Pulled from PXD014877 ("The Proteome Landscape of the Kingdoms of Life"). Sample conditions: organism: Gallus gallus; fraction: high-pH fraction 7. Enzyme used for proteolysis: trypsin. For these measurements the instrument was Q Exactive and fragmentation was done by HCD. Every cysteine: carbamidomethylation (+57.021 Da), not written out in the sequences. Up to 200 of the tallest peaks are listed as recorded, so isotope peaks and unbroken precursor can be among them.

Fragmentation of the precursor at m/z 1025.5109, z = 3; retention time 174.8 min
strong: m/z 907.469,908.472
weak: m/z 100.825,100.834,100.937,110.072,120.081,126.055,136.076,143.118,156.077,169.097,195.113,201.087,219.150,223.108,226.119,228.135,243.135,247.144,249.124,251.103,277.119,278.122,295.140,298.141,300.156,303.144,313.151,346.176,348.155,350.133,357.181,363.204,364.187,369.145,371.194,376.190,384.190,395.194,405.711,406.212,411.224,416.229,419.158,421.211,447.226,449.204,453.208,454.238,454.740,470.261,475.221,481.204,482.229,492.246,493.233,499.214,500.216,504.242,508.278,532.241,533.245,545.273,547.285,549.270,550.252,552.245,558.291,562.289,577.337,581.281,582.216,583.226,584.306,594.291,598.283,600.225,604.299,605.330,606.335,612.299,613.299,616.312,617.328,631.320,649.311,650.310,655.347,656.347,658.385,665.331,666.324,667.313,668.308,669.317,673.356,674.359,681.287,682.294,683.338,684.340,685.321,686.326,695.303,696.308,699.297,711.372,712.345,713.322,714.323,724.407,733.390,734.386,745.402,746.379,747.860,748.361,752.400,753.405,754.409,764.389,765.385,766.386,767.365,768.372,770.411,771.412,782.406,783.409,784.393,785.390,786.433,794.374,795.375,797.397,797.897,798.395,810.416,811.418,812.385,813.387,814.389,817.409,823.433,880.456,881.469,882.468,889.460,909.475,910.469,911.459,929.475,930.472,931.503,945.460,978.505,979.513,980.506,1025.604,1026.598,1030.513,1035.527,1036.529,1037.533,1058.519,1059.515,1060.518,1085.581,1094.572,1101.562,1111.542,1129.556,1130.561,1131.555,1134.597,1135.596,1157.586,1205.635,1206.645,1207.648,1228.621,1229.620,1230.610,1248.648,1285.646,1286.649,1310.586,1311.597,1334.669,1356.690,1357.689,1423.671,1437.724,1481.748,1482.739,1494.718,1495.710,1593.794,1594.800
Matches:
  SYIEGYVPSQADIAVFEAVGAPPPAELFH, almost certain, 99%
PTMs: none | Calculated mass: 3073.5073 Da | Explained intensity: 68% | Bonds covered: 23 of 28 | Observed mass: 3073.511 Da | Peptide ends: one end was not made by the enzyme | Stretches of unproven order: S1-Y2, P8-D12
Ions assigned:
y8: 907.469
y8 iso1: 908.472
y10: 1035.527
y7: 810.416
b7: 812.385
b6: 713.322
y8 2+: 454.238
int. PSQAD: 499.214
y9: 978.505
y10 iso1: 1036.529
y8 iso2: 909.475
b2: 251.103
int. FE: 277.119
imm(F): 120.081
b6-H2O: 695.303
y7 iso1: 811.418
int. PSQADI: 612.299
b7 iso1: 813.387
a6: 685.321
int. PPPAEL: 605.330
b5-H2O: 532.241
int. PPPAE: 492.246
b7-H2O: 794.374
y11: 1134.597
b3: 364.187
int. FEA: 348.155
b6 iso1: 714.323
imm(Y): 136.076
a7: 784.393
y9 iso1: 979.513
a2: 223.108
y1: 156.077
y8 2+ iso1: 454.740
b14: 1494.718
y7 2+: 405.711
b4: 493.233
int. PPAELF: 655.347
int. APPP: 363.204
b5: 550.252
int. IEG: 300.156
y12: 1205.635
int. YVPS: 447.226
y11 iso1: 1135.596
int. EGY: 350.133
y8-H2O: 889.460
int. PSQA: 384.190
y2: 303.144
int. IE: 243.135
b15: 1593.794
int. PSQ: 313.151
int. PSQAD iso1: 500.216
b7-H2O iso1: 795.375
y3: 416.229
b6-H2O iso1: 696.308
int. EGYV: 449.204
b14 iso1: 1495.710
y14: 1481.748
a6 iso1: 686.326
y10 iso2: 1037.533
int. AVG: 228.135
a7 iso1: 785.390
int. VFE: 376.190
int. PSQADI iso1: 613.299
b4-H2O: 475.221
int. PPAEL: 508.278
b15 iso1: 1594.800
int. PPAE: 395.194
b3-H2O: 346.176
y4: 545.273
b12: 1310.586
int. VF: 247.144
b13: 1423.671
b7 iso2: 814.389
y12 iso1: 1206.645
imm(H): 110.072
y6 2+: 357.181
int. GAP: 226.119
int. PPPAEL iso1: 606.335
y7 2+ iso1: 406.212
int. PPAELF iso1: 656.347
y12 iso2: 1207.648
int. FE-CO: 249.124
int. ADIA: 371.194
int. PAELF: 558.291
int. PAE: 298.141
y5: 616.312
b5-H2O iso1: 533.245
y14 iso1: 1482.739
int. PSQ-H2O: 295.140
int. PP: 195.113
int. EA: 201.087
int. AP: 169.097
b12 iso1: 1311.597
int. PAEL: 411.224
y13: 1334.669
int. VF-CO: 219.150
int. FE iso1: 278.122